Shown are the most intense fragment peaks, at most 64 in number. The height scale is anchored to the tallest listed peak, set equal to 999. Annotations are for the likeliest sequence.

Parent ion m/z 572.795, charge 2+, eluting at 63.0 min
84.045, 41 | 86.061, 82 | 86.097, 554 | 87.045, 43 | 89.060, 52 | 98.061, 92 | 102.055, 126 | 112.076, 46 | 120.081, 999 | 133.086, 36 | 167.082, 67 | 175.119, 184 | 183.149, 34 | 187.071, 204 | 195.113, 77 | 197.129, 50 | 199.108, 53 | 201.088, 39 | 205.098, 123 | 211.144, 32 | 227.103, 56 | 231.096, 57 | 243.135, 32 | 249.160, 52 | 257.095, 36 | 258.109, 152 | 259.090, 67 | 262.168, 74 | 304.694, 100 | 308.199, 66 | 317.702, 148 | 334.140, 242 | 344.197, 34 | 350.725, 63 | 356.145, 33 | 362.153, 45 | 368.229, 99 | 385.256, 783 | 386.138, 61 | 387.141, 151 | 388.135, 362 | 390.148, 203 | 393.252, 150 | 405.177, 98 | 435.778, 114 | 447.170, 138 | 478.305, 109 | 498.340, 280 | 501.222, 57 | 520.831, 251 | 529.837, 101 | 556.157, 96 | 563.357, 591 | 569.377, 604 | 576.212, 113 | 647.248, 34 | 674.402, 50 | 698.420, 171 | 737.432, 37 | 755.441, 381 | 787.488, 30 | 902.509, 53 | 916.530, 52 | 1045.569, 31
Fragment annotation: immonium F at 120.08, y3+ at 385.26, y5+ at 569.38, immonium L/I at 86.10, y7+ at 755.44, y4+ at 498.34, int. FGE at 334.14, int. GE at 187.07, b3+ at 390.15, y1+ at 175.12, y6+ at 698.42, int. GEA at 258.11, b4+ at 447.17, immonium E at 102.06, int. FG at 205.10, b5+ at 576.21, y3-NH3+ at 368.23, int. FGEA at 405.18, y8+ at 902.51, a3+ at 362.15, a1+ at 84.05, int. EA at 201.09, y7-H2O+ at 737.43, int. LP-CO at 183.15, b6+ at 647.25, int. LP at 211.14
Best hit: [Gln->pyro-Glu]-QMFGEALPIR
Reliability: almost certain, 99%
Monoisotopic mass: 1143.5747 Da; Protein: Phenylalanine--tRNA ligase alpha subunit (pheS, Q55187); Protein's organism: Synechocystis sp.; Order taken from the database: Q1-M2, P8-I9

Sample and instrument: Sample: Synechocystis sp. PCC 6803 substr. GT-I. Recorded for this sample: strain: PCC 6803 substrain GT-I; material: cells; medium: BG-11; setting: turbidostat photobioreactor, artificial day-night light regime, 7% CO2. Cleaved with trypsin. Mass spectrometer: Q Exactive HF. Fragmentation method: HCD.